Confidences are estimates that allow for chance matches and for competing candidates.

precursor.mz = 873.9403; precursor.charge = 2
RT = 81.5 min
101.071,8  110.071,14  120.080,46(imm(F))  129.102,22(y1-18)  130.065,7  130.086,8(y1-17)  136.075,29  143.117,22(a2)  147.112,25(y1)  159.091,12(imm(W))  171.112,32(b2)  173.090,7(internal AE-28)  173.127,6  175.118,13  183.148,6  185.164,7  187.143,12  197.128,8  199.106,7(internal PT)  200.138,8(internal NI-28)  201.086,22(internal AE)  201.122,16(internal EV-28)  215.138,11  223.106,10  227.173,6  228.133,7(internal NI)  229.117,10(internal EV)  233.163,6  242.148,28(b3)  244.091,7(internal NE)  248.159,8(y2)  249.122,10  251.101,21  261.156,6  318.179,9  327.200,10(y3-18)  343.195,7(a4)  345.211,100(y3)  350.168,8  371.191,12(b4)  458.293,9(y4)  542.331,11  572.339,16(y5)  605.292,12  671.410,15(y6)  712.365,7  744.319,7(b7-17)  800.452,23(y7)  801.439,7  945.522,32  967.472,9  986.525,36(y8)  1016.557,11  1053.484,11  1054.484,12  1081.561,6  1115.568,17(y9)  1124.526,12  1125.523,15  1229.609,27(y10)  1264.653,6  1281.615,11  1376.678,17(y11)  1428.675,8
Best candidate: GLAEFNEWEVNIPTK
Est. probability: 99%
Close rivals: nothing close
Molecular formula: C80H119N19O25
Monoisotopic mass: 1745.8625 Da
Precursor error: +2.1 ppm
Explained intensity: 61%
Backbone bonds with an ion: 13 of 14
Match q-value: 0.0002
Stretches of unproven order: G1-L2

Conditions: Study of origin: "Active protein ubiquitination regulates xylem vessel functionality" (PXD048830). Sample from Arabidopsis thaliana. Urea lysis, filter-aided trypsin digestion, K-ε-GG immunoaffinity enrichment of ubiquitinated peptides, label-free; EASY-nLC 1200 C18 115 min gradient, Q Exactive Plus, data-dependent TOP15. Sample conditions: material: seedling; treatment: dexamethasone (DEX); dose: 10 uM; time: 6 h; medium: Murashige and Skoog medium; extract: ubiquitin remnant (K-ε-GG) peptide immunoprecipitation. Protease for the digest: trypsin. Instrument: Q Exactive Plus (fragmentation by HCD).